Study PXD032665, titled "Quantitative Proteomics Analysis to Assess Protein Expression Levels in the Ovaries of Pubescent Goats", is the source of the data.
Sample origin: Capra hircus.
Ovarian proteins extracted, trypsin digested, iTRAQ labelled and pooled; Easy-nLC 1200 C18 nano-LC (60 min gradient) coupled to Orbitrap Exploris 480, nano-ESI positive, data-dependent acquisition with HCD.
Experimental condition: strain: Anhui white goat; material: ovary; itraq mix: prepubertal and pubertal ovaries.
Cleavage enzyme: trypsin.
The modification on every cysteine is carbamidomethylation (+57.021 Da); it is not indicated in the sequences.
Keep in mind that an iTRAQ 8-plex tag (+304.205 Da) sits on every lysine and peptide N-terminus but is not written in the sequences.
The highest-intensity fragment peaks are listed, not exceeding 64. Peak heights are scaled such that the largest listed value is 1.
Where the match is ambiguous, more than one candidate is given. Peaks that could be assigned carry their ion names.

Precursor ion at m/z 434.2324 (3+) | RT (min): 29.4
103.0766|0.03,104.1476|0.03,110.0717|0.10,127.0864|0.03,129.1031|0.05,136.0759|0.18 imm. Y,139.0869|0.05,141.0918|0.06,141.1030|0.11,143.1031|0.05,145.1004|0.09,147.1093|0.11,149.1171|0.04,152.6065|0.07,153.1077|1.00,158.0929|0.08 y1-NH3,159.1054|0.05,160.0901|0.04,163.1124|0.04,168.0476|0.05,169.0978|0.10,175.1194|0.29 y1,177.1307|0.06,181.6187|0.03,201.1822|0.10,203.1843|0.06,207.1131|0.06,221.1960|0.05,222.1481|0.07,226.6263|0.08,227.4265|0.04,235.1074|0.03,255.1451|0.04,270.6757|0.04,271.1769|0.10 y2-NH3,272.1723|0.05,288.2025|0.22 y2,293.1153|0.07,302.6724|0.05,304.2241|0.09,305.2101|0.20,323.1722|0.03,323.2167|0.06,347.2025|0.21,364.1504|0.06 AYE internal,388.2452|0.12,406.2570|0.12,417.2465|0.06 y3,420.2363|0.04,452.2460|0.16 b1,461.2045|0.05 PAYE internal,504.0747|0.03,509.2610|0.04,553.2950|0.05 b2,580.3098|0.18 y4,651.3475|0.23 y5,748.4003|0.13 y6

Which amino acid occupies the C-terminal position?
R = arginine.

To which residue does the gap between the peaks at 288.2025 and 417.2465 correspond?
The gap comes to 129.0440. The residue that fits is glutamate (E), residue mass 129.0426.

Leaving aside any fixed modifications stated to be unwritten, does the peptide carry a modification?
Yes. Modification(s): oxidation on M1.

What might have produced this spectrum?
M[Oxidation]TPAYEIR
Match confidence: confident

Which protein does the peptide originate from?
ATP-dependent RNA helicase A (DHX9, A0A452F5Z4), residues 17 to 24; the same sequence is also encoded elsewhere (other genes: 6).

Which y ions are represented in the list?
y1, y2, y3, y4, y5 and y6.

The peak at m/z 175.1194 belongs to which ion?
What appears at m/z 175.1194 is y1, namely the last residue (R), charge 1+.

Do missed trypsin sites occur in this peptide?
No site was missed.